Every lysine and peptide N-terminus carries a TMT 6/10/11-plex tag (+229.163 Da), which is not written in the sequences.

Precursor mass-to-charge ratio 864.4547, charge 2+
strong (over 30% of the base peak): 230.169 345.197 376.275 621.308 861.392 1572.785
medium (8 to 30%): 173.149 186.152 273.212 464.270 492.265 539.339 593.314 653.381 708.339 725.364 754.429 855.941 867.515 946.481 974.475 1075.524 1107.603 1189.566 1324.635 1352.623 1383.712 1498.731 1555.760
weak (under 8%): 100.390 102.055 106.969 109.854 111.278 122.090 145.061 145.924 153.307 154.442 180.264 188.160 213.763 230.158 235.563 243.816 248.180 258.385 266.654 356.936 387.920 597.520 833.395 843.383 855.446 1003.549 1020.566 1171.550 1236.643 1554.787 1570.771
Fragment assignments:
230.17 → cleaved tag
345.20 → b1
861.39 → b5
376.28 → y1
621.31 → b3
539.34 → y2
1189.57 → b8
754.43 → y4
653.38 → y3
464.27 → a2
1324.64 → a9
1383.71 → y9
855.94 → p-NH3++
1075.52 → b7
1352.62 → b9
708.34 → b4
492.27 → b2
974.48 → b6
593.31 → a3
946.48 → a6
867.52 → y5
1107.60 → y7
1236.64 → y8
1171.55 → b8-H2O
833.40 → a5
855.45 → p-H2O++
1020.57 → y6
843.38 → b5-H2O
102.06 → E immonium
Rank 1: DFESH[+15.9949]ITNYK
Assignment confidence: good, 90%
PTMs: oxidation on H5; Precursor error: +1.0 ppm; Share of listed intensity explained: 72%; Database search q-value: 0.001; Measured neutral mass: 1726.895 Da; Stretches of unproven order: none

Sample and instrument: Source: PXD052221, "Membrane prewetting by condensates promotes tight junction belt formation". organism=Canis lupus familiaris. Conditions of this sample: strain: MDCK-II. The protease here was trypsin. Which instrument? Orbitrap Fusion Lumos.